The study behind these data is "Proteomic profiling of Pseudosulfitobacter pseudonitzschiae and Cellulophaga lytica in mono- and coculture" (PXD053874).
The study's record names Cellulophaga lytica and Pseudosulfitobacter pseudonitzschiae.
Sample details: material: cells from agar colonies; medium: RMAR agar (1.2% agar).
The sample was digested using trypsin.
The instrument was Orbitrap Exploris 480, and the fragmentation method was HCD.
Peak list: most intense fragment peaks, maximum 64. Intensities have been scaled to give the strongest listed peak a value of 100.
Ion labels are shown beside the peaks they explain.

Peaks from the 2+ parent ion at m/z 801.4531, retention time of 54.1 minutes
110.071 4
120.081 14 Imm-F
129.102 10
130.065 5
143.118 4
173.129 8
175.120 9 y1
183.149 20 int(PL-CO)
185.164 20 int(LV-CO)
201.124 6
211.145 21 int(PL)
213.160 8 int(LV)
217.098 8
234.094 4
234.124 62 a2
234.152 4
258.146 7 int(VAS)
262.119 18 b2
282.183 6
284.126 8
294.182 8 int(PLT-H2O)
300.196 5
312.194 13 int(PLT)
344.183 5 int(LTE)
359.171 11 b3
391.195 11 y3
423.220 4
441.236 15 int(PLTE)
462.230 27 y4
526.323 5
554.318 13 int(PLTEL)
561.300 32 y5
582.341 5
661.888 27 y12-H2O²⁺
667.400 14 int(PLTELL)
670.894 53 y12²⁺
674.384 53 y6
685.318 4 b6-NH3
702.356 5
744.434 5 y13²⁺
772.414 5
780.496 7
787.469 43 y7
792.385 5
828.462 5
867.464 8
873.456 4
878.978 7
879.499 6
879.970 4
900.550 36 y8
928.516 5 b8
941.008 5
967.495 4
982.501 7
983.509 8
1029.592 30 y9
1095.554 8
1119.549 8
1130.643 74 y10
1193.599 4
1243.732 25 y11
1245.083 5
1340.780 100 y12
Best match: NFPLTELLLVASER (prob. 0.99)
Modifications: none; Intensity explained: 80%; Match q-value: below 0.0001; Protein: Aspartate-semialdehyde dehydrogenase (asd, F0RG43); Location: 24-37; Organism: Cellulophaga lytica